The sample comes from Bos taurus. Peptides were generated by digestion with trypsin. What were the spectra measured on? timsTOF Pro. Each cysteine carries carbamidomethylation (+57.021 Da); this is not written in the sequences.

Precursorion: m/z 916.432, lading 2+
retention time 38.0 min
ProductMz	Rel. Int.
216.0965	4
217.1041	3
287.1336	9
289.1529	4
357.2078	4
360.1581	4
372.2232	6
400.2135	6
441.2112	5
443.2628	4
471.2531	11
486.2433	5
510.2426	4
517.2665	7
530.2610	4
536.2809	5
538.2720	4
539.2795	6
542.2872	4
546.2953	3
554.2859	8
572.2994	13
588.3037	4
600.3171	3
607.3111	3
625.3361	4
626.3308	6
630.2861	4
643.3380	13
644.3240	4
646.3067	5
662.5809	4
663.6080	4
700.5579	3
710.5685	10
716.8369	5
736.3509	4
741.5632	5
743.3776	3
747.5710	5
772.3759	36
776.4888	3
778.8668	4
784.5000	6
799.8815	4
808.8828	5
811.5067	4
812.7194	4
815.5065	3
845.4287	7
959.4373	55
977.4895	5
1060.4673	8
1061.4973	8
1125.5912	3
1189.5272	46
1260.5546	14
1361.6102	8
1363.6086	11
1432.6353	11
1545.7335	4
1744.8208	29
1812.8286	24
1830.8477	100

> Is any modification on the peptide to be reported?
No.

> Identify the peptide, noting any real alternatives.
SQALATAETPSEEIDNR (confidence 0.99)

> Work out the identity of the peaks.
y4 at 517.2665, y5 at 646.3067, y8 at 959.4373, y9 at 1060.4673, y10 at 1189.5272, y11 at 1260.5546, y12 at 1361.6102, y13 at 1432.6353, y13++ at 716.8369, y14 at 1545.7335, y15++ at 808.8828, y16 at 1744.8208, b2 at 216.0965, b3 at 287.1336, b4 at 400.2135, b5 at 471.2531, b6 at 572.2994, b7 at 643.3380, b8 at 772.3759, y15-H2O++ at 799.8815, b6-H2O at 554.2859, b7-H2O at 625.3361, a4 at 372.2232, ALAT internal at 357.2078

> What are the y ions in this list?
y4, y5, y8, y9, y10, y11, y12, y13, y14, y15 and y16.